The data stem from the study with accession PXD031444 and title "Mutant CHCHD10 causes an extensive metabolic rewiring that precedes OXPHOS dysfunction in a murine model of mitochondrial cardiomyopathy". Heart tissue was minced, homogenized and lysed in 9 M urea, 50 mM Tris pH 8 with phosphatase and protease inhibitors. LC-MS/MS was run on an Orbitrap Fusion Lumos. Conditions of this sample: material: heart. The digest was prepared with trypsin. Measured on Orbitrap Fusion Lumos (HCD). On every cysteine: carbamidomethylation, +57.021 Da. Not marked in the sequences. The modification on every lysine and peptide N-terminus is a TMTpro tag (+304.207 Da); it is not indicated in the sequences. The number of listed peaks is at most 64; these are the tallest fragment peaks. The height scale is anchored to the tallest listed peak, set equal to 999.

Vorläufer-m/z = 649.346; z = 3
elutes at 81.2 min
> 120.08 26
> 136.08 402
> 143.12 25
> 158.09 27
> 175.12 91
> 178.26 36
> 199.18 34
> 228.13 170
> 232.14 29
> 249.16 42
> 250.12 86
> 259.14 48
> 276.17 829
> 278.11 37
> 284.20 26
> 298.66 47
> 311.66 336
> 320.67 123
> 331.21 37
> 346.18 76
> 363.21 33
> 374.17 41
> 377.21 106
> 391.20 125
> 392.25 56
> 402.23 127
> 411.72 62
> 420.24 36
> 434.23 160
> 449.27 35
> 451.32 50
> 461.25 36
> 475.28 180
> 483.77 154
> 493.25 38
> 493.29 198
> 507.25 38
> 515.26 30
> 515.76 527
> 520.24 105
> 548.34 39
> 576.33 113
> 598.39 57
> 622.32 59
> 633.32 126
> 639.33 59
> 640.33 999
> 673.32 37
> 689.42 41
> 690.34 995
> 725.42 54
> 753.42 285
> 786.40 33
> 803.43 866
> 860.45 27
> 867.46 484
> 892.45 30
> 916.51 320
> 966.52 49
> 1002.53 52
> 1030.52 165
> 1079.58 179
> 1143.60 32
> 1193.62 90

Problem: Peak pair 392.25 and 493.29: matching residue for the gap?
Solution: Difference 101.04, in line with threonine (T) (residue mass 101.05).

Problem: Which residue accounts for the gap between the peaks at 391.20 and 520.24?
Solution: The gap equals 129.04 and corresponds to glutamate (E), which has a residue mass of 129.04.

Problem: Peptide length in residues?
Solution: Residue count: 14.

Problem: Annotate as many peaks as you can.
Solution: y(1) = 175.12 | y(2) = 276.17 | y(3) = 391.20 | y(4) = 520.24 | y(5) = 633.32 | y(6) = 690.34 | y(7) = 803.43 | y(8) = 916.51 | y(9) = 1079.58 | y(10) = 1193.62 | b(1) = 392.25 | b(2) = 493.29 | b(3) = 640.33 | b(4) = 753.42 | b(5) = 867.46 | b(6) = 1030.52 | b(7) = 1143.60 | y(1)-NH3 = 158.09 | y(2)-NH3 = 259.14 | y(3)-NH3 = 374.17 | y(6)-NH3 = 673.32 | y(7)-NH3 = 786.40 | b(2)-H2O = 475.28 | b(3)-CH4SO = 576.33 | b(3)-H2O = 622.32 | b(4)-CH4SO = 689.42 | b(6)-CH4SO = 966.52 | a(4) = 725.42 | a(6) = 1002.53 | IN internal = 228.13 | NY-CO internal = 250.12 | NY internal = 278.11 | LLG internal = 284.20 | Imm-Y = 136.08

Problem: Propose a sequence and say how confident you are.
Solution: STM[+15.9949]INYLLGLEDTR, probability 99%

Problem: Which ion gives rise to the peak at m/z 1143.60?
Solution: mz=1143.60; ion=b(7); description=the first 7 residues (STMINYL), charge 1+

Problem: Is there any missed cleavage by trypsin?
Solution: No.

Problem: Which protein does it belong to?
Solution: Sarcalumenin (Srl, Q7TQ48), residues 106 to 119.